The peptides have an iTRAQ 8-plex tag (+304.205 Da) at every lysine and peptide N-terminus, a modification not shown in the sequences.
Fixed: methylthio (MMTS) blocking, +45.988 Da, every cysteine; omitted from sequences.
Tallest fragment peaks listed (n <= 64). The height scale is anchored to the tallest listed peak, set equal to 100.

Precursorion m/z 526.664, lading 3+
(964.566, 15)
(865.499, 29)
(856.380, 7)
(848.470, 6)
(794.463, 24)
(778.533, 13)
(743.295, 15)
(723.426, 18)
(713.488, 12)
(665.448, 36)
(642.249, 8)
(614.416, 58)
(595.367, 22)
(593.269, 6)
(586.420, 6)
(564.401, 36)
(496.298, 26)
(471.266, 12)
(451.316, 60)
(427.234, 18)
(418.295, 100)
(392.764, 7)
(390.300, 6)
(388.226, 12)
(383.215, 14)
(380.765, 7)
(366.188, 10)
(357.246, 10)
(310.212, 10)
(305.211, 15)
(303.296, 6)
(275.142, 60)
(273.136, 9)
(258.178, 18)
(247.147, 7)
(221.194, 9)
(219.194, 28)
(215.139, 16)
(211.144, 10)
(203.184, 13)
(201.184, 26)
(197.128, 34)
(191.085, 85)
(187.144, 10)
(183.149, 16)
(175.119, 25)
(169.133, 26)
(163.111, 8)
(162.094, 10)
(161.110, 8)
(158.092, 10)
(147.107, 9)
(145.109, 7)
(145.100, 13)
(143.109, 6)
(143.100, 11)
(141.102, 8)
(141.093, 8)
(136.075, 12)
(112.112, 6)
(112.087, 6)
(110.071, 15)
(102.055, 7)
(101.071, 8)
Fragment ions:
* 175.119 = y1
* 383.215 = y3
* 496.298 = y4
* 595.367 = y5
* 723.426 = y6
* 794.463 = y7
* 865.499 = y8
* 964.566 = y9
* 418.295 = b1
* 614.416 = b3
* 713.488 = b4
* 158.092 = y1-NH3
* 366.188 = y3-NH3
* 848.470 = y8-NH3
* 390.300 = a1
* 586.420 = a3
* 101.071 = immonium Q
* 110.071 = immonium H
* 112.087 = immonium R-NH3
* 305.211 = cleaved tag
Best match: LPVVAAQVLHAR
Match confidence: 99%
PTMs: only the fixed ones | Theoretical neutral mass: 1576.9720 Da | Matched intensity: 37% | Measured neutral mass: 1576.970 Da | Order not fixed by the main ion series: P2-V3, H10-A11

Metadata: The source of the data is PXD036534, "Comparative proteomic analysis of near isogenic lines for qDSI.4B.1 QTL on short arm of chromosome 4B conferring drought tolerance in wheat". The sample comes from Triticum aestivum. Sample details: strain: near-isogenic line pair qDSI.4B.1-8; material: flag leaf; time: 7 days after anthesis; fraction: 8. Enzymatic digestion was performed using trypsin. What were the spectra measured on? Q Exactive HF.